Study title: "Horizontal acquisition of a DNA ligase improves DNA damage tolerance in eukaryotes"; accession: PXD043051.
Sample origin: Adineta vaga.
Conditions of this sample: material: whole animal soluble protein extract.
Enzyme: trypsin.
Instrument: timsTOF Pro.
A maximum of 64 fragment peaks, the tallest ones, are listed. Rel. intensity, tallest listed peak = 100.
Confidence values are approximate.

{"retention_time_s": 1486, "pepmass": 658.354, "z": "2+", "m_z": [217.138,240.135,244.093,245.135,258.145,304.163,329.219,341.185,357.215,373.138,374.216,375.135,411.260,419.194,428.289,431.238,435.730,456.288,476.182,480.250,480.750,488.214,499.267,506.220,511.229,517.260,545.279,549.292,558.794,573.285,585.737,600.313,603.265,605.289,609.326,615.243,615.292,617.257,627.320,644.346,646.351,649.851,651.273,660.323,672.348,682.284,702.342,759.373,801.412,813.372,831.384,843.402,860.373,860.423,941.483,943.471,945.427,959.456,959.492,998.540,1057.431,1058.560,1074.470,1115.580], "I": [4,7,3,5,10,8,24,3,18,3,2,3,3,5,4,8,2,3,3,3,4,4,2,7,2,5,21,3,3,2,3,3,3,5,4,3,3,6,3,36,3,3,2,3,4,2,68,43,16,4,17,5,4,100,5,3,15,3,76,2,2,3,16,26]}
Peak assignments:
y3	374.216
y4	431.238
y5	545.279
y6	644.346
y7	759.373
y8	860.423
y9	959.492
y9^2	480.250
y10	1058.560
y11	1115.580
b3	258.145
b4	357.215
b5	456.288
b7	672.348
y6-17	627.320
y8-17	843.402
y9-18	941.483
y11-18^2	549.292
y12-17^2	600.313
b3-18	240.135
a4	329.219
a5	428.289
Proposed sequence: VTGVVTDVNGQAR 0.99
Elemental formula: C54H94N18O20
Bond coverage: 9 of 12
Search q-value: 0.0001
Observed mass: 1314.693 Da
Order taken from the database: V1-T2, Q11-R13